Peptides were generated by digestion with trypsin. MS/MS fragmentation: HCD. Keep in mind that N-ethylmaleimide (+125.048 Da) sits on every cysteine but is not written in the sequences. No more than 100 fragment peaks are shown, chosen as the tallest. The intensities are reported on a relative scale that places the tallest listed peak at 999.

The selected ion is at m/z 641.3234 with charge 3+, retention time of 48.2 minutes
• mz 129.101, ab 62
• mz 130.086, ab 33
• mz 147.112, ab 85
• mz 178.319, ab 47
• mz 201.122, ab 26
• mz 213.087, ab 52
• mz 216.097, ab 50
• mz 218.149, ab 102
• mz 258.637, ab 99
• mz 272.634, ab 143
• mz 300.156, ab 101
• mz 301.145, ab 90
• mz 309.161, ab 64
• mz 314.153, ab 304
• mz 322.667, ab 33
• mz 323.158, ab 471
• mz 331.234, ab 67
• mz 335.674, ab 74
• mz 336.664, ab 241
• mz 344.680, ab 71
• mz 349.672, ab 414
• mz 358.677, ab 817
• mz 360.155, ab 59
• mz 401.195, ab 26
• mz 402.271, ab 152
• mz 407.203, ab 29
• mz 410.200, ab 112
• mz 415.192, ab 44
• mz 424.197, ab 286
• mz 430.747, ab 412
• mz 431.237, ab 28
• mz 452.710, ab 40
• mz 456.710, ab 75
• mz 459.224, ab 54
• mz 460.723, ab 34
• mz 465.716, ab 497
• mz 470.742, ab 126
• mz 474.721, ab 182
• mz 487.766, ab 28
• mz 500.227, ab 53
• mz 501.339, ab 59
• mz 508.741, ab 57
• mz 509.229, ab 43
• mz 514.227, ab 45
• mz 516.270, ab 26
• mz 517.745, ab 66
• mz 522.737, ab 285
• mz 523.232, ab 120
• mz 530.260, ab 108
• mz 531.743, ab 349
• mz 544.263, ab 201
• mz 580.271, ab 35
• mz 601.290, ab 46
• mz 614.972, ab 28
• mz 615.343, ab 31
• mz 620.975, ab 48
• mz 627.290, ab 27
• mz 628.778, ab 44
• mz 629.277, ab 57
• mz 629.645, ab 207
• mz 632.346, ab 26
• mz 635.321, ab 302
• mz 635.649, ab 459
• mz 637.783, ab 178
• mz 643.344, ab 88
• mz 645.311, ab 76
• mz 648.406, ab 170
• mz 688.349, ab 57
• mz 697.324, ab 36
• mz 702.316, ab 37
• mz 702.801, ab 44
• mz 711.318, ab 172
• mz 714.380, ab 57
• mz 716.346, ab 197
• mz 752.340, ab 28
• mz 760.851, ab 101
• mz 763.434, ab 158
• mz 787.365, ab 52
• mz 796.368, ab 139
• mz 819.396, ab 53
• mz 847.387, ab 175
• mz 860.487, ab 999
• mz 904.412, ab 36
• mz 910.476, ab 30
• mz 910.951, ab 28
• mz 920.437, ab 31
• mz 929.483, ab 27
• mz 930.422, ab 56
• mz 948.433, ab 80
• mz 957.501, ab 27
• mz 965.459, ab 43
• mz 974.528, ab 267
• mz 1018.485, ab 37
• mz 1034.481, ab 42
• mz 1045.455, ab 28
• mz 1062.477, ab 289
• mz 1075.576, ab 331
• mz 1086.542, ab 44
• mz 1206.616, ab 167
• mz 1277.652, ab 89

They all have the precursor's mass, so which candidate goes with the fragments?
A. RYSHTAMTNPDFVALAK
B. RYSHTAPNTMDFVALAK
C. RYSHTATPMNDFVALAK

A = RYSHTAMTNPDFVALAK.

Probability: 99%
Assigned peaks: 860.487 [y8], 358.677 [b6 2+], 465.716 [b8-H2O 2+], 323.158 [b5 2+], 635.649 [p-NH3 3+], 349.672 [b6-H2O 2+], 430.747 [y8 2+], 531.743 [b9 2+], 1075.576 [y10], 314.153 [b5-H2O 2+], 635.321 [p-H2O 3+], 1062.477 [b9], 424.197 [b7 2+], 522.737 [b9-H2O 2+], 974.528 [y9], 544.263 [b4], 716.346 [b6], 474.721 [b8 2+], 637.783 [b11 2+], 847.387 [b7], 711.318 [b12 2+], 648.406 [y6], 1206.616 [y11], 763.434 [y7], 402.271 [y4], 272.634 [b4 2+], 796.368 [b14 2+], 523.232 [b9-NH3 2+], 530.260 [int. PDFVA], 218.149 [y2], 760.851 [b13 2+], 1277.652 [y12], 643.344 [int. PDFVAL], 147.112 [y1], 948.433 [b8], 645.311 [b5], 331.234 [y3], 129.101 [y1-H2O], 360.155 [int. PDF], 501.339 [y5], 688.349 [a6], 629.277 [b11-H2O 2+ isotope], 930.422 [b8-H2O], 459.224 [int. PDFV], 819.396 [a7], 213.087 [int. PD], 787.365 [b14-H2O 2+], 216.097 [int. TN], 702.801 [b12-NH3 2+], 415.192 [b7-H2O 2+], 628.778 [b11-H2O 2+], 1034.481 [a9], 702.316 [b12-H2O 2+], 580.271 [b10 2+], 130.086 [y1-NH3], 920.437 [a8], 407.203 [b3], 487.766 [y9 2+], 1045.455 [b9-NH3], 752.340 [b13-NH3 2+], 957.501 [y9-NH3], 201.122 [y2-NH3], 516.270 [a4]